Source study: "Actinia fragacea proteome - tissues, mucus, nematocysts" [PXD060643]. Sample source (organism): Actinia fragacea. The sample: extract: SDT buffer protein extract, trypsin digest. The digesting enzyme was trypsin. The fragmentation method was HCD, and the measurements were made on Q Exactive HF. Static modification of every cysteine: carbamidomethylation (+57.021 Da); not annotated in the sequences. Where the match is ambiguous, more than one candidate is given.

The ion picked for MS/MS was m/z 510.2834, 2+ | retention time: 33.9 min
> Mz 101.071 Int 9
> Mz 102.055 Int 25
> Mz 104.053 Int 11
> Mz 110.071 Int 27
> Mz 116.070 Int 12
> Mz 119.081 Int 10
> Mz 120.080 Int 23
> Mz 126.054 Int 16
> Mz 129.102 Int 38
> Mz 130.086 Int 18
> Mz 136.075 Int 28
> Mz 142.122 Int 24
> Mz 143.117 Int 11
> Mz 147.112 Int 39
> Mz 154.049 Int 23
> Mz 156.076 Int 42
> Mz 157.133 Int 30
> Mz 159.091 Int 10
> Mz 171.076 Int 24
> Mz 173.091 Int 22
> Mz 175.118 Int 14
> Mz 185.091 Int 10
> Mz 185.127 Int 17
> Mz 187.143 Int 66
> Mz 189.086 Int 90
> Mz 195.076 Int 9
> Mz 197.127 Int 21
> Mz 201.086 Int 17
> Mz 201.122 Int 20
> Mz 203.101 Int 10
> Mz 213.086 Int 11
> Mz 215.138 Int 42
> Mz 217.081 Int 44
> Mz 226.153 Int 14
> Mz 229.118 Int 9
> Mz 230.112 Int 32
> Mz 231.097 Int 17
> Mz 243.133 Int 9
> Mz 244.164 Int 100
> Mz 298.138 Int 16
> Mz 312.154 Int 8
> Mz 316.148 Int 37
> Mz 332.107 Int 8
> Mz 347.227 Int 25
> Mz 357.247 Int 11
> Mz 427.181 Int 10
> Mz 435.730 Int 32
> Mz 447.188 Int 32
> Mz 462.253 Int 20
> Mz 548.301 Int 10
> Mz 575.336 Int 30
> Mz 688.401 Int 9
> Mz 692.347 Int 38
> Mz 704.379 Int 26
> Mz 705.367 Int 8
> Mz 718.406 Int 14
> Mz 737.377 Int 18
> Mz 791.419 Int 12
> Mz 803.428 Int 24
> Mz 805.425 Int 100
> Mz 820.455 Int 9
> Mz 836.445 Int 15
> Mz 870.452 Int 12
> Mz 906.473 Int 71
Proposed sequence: ITTELDSLK (99%)
Modified residues: none | Error: -2.3 ppm | Backbone bonds with an ion: 7 of 8 | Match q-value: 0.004 | Protein: Intraflagellar transport protein 74 homolog (LOC116293061, A0A6P8HMR9) | Order taken from the database: S7-L8
Interpreted peaks: y1 147.11 | y3 347.23 | y4 462.25 | y5 575.34 | y6 704.38 | y7 805.43 | y8 906.47 | b2 215.14 | y1-H2O 129.10 | y1-NH3 130.09 | b2-H2O 197.13 | a2 187.14 | int. LDS-H2O 298.14 | int. LDS 316.15 | imm(E) 102.06